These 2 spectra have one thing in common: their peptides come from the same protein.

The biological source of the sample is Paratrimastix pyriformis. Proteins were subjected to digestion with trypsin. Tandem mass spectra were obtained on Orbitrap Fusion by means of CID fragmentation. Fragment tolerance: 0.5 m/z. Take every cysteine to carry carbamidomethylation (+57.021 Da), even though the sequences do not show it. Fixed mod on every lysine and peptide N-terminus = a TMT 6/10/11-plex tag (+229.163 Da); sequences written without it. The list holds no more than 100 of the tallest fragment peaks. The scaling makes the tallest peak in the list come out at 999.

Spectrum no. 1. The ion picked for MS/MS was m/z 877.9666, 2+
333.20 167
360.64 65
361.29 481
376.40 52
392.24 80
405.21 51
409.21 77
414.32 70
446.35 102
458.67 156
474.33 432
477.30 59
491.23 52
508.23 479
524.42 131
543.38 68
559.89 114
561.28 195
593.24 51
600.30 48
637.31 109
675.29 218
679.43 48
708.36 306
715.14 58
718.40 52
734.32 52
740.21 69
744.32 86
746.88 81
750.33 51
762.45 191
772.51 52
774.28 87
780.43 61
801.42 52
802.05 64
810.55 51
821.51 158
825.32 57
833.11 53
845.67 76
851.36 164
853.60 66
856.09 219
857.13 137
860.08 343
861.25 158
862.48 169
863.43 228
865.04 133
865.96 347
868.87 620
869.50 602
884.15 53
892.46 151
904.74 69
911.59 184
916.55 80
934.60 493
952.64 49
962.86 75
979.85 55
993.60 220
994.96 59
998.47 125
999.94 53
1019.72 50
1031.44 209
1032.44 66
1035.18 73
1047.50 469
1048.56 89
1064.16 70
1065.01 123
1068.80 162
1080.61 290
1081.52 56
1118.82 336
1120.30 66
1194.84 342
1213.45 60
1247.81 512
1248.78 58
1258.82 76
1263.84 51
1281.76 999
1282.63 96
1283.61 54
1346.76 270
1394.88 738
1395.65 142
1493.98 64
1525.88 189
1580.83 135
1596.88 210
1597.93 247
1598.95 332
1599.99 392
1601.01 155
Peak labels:
1281.76,y12
1394.88,y13
868.87,p-H2O++
1247.81,b10
934.60,b7
361.29,b1
508.23,y4
1047.50,b8
474.33,b2
1194.84,y11
1118.82,b9
708.36,y6
1080.61,y10
1346.76,b11
863.43,b6
993.60,y9
675.29,b4
561.28,b3
762.45,b5
333.20,a1
821.51,y7
892.46,y8
1580.83,b13
637.31,y5
446.35,a2
1282.63,y12 M+1
1048.56,b8 M+1
744.32,b5-H2O
392.24,y3-NH3
916.55,b7-H2O
409.21,y3
845.67,b6-H2O
543.38,b3-H2O
1493.98,b12
1248.78,b10 M+1
1081.52,y10 M+1
491.23,y4-NH3
734.32,a5
1019.72,a8
Best hit: MISNSTAIAEVFSR (confidence 99%)

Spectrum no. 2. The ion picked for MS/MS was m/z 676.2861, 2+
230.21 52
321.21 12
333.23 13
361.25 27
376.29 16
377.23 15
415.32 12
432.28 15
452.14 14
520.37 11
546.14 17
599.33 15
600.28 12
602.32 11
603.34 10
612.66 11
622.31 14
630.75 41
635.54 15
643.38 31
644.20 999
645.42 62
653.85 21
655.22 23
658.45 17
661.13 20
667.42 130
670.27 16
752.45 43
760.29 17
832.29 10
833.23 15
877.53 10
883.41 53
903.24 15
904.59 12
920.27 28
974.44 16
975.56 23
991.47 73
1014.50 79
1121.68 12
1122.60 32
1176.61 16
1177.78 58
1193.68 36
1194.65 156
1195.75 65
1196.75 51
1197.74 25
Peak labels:
667.42,p-H2O++
1014.50,b6
991.47,y7
883.41,b5
752.45,b4
920.27,y6
361.25,b1
Best hit: MACCMMYR (confidence 99%)

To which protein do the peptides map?
Tubulin alpha chain (PAPYR_3322, A0ABQ8UMB2).

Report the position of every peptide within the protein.
MACCMMYR (313-320), MISNSTAIAEVFSR (377-390).

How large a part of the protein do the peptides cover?
Coverage = 22/458 residues = 5%.